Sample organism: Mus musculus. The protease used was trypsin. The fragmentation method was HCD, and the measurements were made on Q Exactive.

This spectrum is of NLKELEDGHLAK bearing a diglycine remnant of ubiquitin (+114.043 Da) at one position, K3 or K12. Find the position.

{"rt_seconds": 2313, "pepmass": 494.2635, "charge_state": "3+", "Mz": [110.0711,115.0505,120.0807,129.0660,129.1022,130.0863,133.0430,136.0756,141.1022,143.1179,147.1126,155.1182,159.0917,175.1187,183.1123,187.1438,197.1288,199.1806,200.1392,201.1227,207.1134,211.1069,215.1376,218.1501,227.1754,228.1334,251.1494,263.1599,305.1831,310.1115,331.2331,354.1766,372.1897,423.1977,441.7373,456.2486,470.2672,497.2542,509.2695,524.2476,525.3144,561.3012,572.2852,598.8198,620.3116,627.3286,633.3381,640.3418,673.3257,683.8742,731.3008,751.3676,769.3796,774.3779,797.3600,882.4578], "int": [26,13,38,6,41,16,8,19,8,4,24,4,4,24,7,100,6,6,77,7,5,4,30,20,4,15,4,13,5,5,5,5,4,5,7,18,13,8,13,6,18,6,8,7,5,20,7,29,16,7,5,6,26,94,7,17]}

Evidence: y1 at 147.1126, y6 at 640.3418 and y7 at 769.3796. Fits K3. Does not fit K12. The modification lies on K3, hence NLK(+114.04)ELEDGHLAK.

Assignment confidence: near certain
Fragment annotation:
* 110.0711 = immonium H
* 129.1022 = y1-18
* 130.0863 = y1-17
* 147.1126 = y1
* 200.1392 = a2
* 201.1227 = y2-17
* 211.1069 = b2-17
* 218.1501 = y2
* 228.1334 = b2
* 263.1599 = y5^2+
* 310.1115 = DGH internal
* 331.2331 = y3
* 423.1977 = DGHL internal
* 441.7373 = y8^2+
* 456.2486 = y11^3+
* 470.2672 = b3
* 497.2542 = y9-18^2+
* 525.3144 = y5
* 627.3286 = y10^2+
* 640.3418 = y6
* 683.8742 = y11^2+
* 751.3676 = y7-18
* 769.3796 = y7
* 882.4578 = y8